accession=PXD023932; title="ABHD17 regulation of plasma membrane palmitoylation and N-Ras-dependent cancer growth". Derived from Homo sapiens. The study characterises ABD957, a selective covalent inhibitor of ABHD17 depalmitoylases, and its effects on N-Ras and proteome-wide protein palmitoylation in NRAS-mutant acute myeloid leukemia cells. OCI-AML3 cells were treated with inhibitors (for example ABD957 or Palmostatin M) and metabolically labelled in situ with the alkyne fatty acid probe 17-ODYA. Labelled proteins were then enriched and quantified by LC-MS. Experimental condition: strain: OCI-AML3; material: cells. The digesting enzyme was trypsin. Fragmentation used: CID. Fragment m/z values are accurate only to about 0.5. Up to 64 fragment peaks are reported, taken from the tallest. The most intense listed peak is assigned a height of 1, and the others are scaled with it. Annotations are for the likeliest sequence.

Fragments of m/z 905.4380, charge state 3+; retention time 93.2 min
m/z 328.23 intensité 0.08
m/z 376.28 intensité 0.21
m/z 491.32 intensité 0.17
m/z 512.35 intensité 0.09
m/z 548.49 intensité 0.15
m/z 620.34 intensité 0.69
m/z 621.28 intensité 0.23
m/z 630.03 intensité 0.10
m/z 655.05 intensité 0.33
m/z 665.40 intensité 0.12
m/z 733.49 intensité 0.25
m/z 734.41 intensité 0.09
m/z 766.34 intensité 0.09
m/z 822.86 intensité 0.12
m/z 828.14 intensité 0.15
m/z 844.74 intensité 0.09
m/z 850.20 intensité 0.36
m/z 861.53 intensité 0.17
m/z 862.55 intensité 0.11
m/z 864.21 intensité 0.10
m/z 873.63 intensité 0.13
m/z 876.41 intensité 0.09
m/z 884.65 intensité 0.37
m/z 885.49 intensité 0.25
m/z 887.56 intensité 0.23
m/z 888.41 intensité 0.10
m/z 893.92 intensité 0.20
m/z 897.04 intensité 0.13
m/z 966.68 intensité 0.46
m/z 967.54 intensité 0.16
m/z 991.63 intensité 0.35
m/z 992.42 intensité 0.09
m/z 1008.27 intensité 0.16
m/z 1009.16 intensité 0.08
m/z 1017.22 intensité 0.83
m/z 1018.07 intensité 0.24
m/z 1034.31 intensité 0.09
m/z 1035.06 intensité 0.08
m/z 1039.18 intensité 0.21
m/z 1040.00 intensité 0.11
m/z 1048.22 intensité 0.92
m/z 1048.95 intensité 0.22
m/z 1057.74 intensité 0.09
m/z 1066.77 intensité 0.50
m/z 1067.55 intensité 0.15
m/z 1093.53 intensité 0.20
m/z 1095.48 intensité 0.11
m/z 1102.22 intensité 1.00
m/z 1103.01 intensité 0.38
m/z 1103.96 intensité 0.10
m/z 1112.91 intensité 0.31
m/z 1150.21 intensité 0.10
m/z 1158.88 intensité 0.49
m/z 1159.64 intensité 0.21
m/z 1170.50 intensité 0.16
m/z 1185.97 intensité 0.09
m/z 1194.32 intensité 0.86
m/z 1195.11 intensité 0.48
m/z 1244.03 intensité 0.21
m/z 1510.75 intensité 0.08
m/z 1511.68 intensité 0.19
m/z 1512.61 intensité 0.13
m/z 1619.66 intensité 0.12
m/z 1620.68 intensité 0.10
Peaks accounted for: 376.28 y1 +K(+229.16), 491.32 y2 +D, 620.34 y3 +E, 733.49 y4 +I, 861.53 y5 +Q, 1095.48 y7 +SM(+15.99), 548.49 y7^2, 630.03 y8^2 +Y, 828.14 y12^2, 884.65 y13^2 +N, 966.68 y14^2 +Y, 1017.22 y15^2 +T, 1066.77 y16^2 +V, 1102.22 y17^2 +A, 1158.88 y18^2 +I, 1194.32 y19^2 +A, 1244.03 y20^2 +V, 328.23 b3 +NNV, 512.35 b5 +AI, 1619.66 b15, 991.63 b18^2 +SM(+15.99)Q, 1048.22 b19^2 +I, 1112.91 b20^2 +E, 1170.50 b21^2 +D, 665.40 b7-NH3, 766.34 b8-NH3, 1039.18 b19-H2O^2, 621.28 y3+i, 734.41 y4+i, 862.55 y5+i, 1620.68 b15+i
Suggested sequence: NNVAIAVTYNHDGSYSM(+15.99)QIEDK(+229.16) (confident)
Modified residues: oxidation on M17 and a TMT 6/10/11-plex tag on K22
Elemental formula: C113[13C]4H181N30[15N]O41S
Precursor error: +2.4 ppm
Bond coverage: 16 of 21
Protein: Methylcrotonoyl-CoA carboxylase subunit alpha, mitochondrial (MCCC1, Q96RQ3)
Protein positions: 560-581
Organism: Homo sapiens